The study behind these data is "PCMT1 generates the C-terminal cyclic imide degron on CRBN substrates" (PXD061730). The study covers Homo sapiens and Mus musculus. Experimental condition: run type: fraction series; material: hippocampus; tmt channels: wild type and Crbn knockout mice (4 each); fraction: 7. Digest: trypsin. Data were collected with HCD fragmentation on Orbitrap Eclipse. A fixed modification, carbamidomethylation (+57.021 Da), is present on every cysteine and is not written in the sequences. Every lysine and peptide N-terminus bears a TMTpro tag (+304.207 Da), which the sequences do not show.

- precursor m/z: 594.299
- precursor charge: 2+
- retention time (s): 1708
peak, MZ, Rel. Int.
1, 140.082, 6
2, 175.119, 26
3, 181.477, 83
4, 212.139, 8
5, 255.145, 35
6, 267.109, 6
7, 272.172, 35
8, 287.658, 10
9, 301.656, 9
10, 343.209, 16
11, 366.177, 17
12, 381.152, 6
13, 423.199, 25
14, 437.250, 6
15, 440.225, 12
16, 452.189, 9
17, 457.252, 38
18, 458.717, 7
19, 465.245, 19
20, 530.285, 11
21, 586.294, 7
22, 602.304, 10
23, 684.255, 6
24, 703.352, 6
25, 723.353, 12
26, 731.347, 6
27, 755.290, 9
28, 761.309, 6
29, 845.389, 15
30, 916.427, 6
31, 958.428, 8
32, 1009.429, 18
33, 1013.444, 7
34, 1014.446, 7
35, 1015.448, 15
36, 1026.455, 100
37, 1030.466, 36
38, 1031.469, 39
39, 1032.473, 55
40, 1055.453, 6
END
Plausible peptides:
#1 CHENAPR [99%]
Modified residues: only the fixed ones; Calculated mass: 1186.5838 Da; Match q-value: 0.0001; Source protein: Phosphatidylinositol 5-phosphate 4-kinase type-2 alpha (Pip4k2a, O70172); Precursor neutral mass: 1186.583 Da; Residues the ladder does not order: none
Fragment ions:
m/z 175.119: y(1)
m/z 255.145: y(2)-NH3
m/z 272.172: y(2)
m/z 343.209: y(3)
m/z 381.152: int. HEN
m/z 423.199: b(4)²⁺
m/z 437.250: a(1)
m/z 440.225: y(4)-NH3
m/z 452.189: int. HENA
m/z 457.252: y(4)
m/z 458.717: b(5)²⁺
m/z 465.245: b(1)
m/z 586.294: y(5)
m/z 602.304: b(2)
m/z 703.352: a(3)
m/z 723.353: y(6)
m/z 731.347: b(3)
m/z 845.389: b(4)
m/z 916.427: b(5)